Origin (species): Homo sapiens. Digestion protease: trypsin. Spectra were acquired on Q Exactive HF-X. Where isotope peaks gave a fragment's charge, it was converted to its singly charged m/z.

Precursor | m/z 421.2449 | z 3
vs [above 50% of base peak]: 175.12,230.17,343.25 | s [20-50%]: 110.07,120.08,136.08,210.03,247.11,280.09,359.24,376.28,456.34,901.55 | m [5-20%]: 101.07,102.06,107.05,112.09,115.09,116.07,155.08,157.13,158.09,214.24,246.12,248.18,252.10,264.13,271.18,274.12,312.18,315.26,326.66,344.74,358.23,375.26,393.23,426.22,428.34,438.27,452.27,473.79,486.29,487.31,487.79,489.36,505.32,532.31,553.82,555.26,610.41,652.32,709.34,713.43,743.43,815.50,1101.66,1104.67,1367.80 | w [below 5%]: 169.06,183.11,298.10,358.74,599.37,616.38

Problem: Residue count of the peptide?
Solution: 9 amino acid residues.

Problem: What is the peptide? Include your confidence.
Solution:
1) [TMT6plex]-LLPGPENHR	0.99

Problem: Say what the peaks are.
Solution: E immonium 102.06 | H immonium 110.07 | R-NH3 immonium 112.09 | y1-NH3 158.09 | y1 175.12 | whole tag 230.17 | y2 312.18 | a1 315.26 | y5(2+) 326.66 | b1 343.25 | y3 426.22 | a2 428.34 | b2 456.34 | y4 555.26 | b4 610.41 | y5 652.32 | y6 709.34

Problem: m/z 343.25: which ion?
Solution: It is b1 at m/z 343.25: the first residue (L), charge 1+.

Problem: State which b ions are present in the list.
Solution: b1, b2 and b4.

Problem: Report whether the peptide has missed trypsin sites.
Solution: Missed sites: 0.

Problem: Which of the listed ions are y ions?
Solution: y1, y2, y3, y4, y5 and y6.